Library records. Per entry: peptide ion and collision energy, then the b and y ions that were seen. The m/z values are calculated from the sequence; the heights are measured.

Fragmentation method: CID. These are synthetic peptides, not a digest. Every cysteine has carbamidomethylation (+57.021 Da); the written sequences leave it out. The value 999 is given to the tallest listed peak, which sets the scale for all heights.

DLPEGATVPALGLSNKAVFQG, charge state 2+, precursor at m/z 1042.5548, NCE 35
(351.166;60) [y3]  (521.272;10) [y5]  (583.272;30) [b6]  (649.367;20) [y6]
(684.320;40) [b7]  (763.410;30) [y7]  (782.422;20) [b16++]  (783.388;200) [b8]
(815.452;20) [y17++]  (817.941;20) [b17++]  (850.442;90) [y8]  (867.475;70) [b18++]
(928.499;859) [y19++]  (941.009;130) [b19++]  (951.478;60) [b10]  (963.526;30) [y9]
(985.041;40) [y20++]  (1005.039;260) [b20++]  (1020.547;140) [y10]  (1064.562;40) [b11]
(1133.631;50) [y11]  (1204.668;10) [y12]  (1234.668;30) [b13]  (1301.721;999) [y13]
(1400.790;70) [y14]  (1501.837;60) [y15]  (1563.838;10) [b16]  (1629.896;10) [y17]
(1634.875;30) [b17]  (1733.943;180) [b18]  (1881.012;30) [b19]

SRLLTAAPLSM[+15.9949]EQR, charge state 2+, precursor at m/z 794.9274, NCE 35
(303.178;999) [y2]  (713.430;999) [b7]  (876.424;500) [y7]  (1286.677;999) [b12]

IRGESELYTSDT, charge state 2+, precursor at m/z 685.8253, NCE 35
(235.092;60) [y2]  (270.192;10) [b2]  (322.124;70) [y3]  (327.214;10) [b3]
(423.172;230) [y4]  (456.257;70) [b4]  (474.743;50) [b8++]  (525.267;200) [b9++]
(543.289;40) [b5]  (568.783;140) [b10++]  (586.235;320) [y5]  (626.296;579) [b11++]
(672.331;80) [b6]  (699.320;50) [y6]  (785.415;689) [b7]  (828.362;20) [y7]
(915.394;50) [y8]  (948.479;999) [b8]  (1049.526;470) [b9]  (1101.458;20) [y10]
(1136.558;240) [b10]  (1251.585;40) [b11]

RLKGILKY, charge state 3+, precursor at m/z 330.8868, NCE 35
(135.600;460) [b2++]  (155.592;20) [y2++]  (182.081;230) [y1]  (199.647;40) [b3++]
(212.134;30) [y3++]  (228.158;100) [b4++]  (268.676;60) [y4++]  (270.192;639) [b2]
(284.700;110) [b5++]  (297.186;130) [y5++]  (310.176;230) [y2]  (341.242;40) [b6++]
(361.234;20) [y6++]  (398.287;509) [b3]  (405.290;999) [b7++]  (417.776;30) [y7++]
(423.260;559) [y3]  (455.309;60) [b4]  (536.344;10) [y4]  (568.393;40) [b5]
(593.366;140) [y5]  (681.477;100) [b6]  (721.461;20) [y6]